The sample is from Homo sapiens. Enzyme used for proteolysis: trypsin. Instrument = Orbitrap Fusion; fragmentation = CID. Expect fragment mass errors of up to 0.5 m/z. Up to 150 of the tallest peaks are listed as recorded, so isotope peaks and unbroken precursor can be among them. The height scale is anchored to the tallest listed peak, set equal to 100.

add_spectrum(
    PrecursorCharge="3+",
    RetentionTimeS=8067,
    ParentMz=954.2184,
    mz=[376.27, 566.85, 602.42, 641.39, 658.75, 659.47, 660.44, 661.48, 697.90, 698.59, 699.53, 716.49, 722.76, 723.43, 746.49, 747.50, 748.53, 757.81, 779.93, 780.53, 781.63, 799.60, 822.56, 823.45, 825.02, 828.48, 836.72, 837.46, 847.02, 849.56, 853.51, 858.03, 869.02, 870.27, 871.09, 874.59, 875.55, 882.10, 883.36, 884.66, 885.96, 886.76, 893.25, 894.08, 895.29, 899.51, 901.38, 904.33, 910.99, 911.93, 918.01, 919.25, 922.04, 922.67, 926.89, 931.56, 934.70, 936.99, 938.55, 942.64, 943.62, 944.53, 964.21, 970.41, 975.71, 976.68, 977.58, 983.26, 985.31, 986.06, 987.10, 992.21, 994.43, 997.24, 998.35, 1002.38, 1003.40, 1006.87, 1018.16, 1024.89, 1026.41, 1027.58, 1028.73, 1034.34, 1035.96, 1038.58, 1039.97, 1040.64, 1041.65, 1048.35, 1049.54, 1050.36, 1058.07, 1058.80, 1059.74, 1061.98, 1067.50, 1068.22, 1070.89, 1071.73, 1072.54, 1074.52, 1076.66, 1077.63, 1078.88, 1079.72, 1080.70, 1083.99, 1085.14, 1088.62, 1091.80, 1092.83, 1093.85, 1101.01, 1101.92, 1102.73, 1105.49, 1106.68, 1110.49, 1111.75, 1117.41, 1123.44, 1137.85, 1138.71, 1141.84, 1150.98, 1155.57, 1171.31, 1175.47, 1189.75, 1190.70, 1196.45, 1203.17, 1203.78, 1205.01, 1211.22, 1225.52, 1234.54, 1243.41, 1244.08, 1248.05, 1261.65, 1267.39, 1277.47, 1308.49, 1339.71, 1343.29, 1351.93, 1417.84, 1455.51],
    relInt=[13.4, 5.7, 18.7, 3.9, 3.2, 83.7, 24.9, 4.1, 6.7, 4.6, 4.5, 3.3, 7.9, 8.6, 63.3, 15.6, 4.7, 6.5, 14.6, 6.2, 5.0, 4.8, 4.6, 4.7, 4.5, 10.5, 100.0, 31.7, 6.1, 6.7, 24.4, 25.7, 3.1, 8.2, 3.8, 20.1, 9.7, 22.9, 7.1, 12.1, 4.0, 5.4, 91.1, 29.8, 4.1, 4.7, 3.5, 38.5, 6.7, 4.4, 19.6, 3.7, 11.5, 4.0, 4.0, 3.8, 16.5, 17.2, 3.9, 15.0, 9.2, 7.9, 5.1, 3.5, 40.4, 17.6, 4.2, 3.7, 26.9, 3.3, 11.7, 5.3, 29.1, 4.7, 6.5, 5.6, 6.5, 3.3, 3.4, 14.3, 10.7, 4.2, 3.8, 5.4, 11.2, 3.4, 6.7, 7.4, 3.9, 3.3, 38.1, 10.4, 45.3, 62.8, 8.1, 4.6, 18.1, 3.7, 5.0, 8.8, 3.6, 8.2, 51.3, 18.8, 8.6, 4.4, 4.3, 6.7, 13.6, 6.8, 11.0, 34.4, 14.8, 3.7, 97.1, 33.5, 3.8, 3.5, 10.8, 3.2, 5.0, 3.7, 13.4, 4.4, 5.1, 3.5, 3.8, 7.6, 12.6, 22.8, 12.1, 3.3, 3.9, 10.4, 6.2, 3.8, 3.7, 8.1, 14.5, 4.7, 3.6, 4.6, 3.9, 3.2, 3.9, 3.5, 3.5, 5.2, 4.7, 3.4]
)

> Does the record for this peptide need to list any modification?
Yes. On the peptide: a TMT 6/10/11-plex tag on the N-terminus, a TMT 6/10/11-plex tag on K1 and a TMT 6/10/11-plex tag on K19.

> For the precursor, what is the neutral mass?
Result 2859.633 Da; calc: (m/z − 1.00728) × 3.

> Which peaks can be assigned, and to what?
376.27: y1, 602.42: b6^2+, 659.47: y4, 660.44: y4 isotope, 716.49: b2, 746.49: y5, 747.50: y5 isotope, 779.93: b9^2+, 836.72: b10^2+, 874.59: y6, 875.55: y6 isotope, 893.25: b11^2+, 934.70: b12-H2O^2+ or y15-H2O^2+, 975.71: y7 or b4, 985.31: b13-H2O^2+, 994.43: b13^2+, 1058.07: b14^2+, 1071.73: b5-NH3, 1072.54: b5-NH3 isotope, 1076.66: y8, 1077.63: y8 isotope, 1088.62: b5, 1092.83: b15-H2O^2+, 1101.92: b15^2+, 1137.85: y18^2+, 1189.75: y9, 1190.70: y9 isotope, 1203.78: b6, 1243.41: b18^2+

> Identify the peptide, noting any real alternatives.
{"(+229.16)-K(+229.16)EQMIDLQNLLTTQSPSVK(+229.16)": 0.99}

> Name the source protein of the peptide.
U3 small nucleolar RNA-associated protein 14 homolog A (UTP14A, Q9BVJ6), residues 555 to 573.

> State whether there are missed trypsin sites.
Yes; the enzyme missed 1, after K1.